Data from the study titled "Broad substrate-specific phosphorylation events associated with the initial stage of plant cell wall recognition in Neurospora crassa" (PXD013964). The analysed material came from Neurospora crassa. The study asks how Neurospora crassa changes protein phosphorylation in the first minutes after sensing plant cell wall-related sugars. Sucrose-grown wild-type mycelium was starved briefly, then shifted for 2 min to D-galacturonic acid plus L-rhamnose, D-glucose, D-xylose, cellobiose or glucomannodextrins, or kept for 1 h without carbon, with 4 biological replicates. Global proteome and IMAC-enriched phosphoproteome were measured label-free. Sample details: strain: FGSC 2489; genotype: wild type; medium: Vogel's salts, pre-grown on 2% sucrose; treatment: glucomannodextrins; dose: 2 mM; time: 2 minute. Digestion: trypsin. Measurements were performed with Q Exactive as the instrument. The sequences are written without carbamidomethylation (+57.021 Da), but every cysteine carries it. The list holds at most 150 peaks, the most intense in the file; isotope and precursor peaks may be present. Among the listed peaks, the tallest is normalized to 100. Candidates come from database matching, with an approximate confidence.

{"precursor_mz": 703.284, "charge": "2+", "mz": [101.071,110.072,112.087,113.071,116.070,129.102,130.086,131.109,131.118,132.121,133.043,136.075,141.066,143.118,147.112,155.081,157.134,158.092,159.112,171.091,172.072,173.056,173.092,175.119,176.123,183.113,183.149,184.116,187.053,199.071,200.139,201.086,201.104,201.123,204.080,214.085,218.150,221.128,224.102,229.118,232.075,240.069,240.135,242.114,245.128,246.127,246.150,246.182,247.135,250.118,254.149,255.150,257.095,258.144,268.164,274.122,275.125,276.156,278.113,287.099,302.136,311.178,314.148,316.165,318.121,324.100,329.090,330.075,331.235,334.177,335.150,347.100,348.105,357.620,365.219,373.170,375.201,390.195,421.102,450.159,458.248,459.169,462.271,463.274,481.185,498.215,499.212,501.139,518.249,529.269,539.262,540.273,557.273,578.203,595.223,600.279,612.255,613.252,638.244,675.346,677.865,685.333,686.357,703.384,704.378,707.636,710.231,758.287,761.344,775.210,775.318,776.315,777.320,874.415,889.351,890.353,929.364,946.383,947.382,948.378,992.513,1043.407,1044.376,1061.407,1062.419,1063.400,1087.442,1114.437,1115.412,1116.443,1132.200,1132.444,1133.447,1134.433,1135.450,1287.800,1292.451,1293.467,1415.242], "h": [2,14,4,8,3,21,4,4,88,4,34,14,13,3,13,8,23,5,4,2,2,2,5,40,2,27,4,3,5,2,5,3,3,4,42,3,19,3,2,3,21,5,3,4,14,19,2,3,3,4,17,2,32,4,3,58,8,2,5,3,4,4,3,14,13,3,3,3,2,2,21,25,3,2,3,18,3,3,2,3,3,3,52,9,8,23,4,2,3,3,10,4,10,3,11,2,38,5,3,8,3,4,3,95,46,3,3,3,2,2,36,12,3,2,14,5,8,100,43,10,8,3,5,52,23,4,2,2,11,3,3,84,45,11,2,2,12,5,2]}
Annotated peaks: 175.119 -> y1 +R; 335.150 -> y2 +C; 498.215 -> y3 +Y; 612.255 -> y4 +N; 775.318 -> y5 +Y; 889.351 -> y6 +N; 946.383 -> y7 +G; 1061.407 -> y8 +D; 1132.444 -> y9 +A; 274.122 -> b2 +IC; 158.092 -> y1-NH3; 318.121 -> y2-NH3; 481.185 -> y3-NH3; 595.223 -> y4-NH3; 758.287 -> y5-NH3; 929.364 -> y7-NH3; 1043.407 -> y8-H2O; 1044.376 -> y8-NH3; 1114.437 -> y9-H2O; 1115.412 -> y9-NH3; 246.127 -> a2; 172.072 -> GN internal; 173.056 -> DG internal; 204.080 -> CA-CO internal; 232.075 -> CA internal; 250.118 -> NY-CO internal; 278.113 -> NY internal; 287.099 -> DGN internal; 324.100 -> YC internal; 347.100 -> CAD internal; 450.159 -> DGNY internal; 112.087 -> imm. R-NH3; 133.043 -> imm. C(cam); 136.075 -> imm. Y; 176.123 -> y1 iso1; 275.125 -> b2 iso1; 348.105 -> CAD internal iso1; 776.315 -> y5 iso1; 777.320 -> y5 iso2; 890.353 -> y6 iso1; 947.382 -> y7 iso1; 948.378 -> y7 iso2; 1062.419 -> y8 iso1; 1133.447 -> y9 iso1
Interpretation: ICADGNYNYCR
Certainty: 99%
Chemical formula: C57H84N18O20S2; Calculated monoisotopic mass: 1404.5551 Da; Explained intensity: 52%; Backbone bonds with an ion: 9 of 10; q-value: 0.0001; Protein match: alcohol dehydrogenase (NADP(+)) (NCU08402, Q7SC51); Protein positions: 112-122